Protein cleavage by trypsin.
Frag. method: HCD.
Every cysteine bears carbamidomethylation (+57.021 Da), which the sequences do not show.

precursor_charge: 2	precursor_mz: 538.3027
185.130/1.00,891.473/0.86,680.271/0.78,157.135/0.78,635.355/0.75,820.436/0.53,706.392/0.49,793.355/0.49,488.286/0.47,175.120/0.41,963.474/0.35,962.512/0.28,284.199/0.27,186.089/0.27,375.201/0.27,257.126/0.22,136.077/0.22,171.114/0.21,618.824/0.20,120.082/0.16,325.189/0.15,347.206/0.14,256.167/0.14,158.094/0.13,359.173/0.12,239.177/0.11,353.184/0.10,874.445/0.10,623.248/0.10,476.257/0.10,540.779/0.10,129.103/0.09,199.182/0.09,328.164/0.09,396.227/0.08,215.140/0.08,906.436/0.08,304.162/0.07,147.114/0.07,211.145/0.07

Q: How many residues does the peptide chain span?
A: 10 residues in total.

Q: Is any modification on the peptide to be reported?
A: Yep: deamidation on Q9.

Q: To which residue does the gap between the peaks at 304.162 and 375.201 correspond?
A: For a gap of 71.039, the match is alanine (A), with residue mass 71.037.

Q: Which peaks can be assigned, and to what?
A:
y1: 175.120
y2: 304.162
y3: 375.201
y4: 488.286
y5: 635.355
y6: 706.392
y7: 820.436
y8: 891.473
y9: 962.512
b2: 185.130
b3: 256.167
y1-NH3: 158.094
y8-NH3: 874.445
b4-NH3: 353.184
a2: 157.135
int(AN): 186.089
int(AAN): 257.126
int(AANA): 328.164
immonium F: 120.082

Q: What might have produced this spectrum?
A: LAANAFLAQ[Deamidated]R, 99%

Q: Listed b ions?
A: b2 and b3.

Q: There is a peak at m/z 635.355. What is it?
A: Assignment for m/z 635.355: y5, i.e. the last 5 residues (FLAQR), charge 1+.

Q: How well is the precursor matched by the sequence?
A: The calculated m/z equals 538.2984; accordingly, the error equals +8.0 ppm.

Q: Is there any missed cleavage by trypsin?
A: Zero.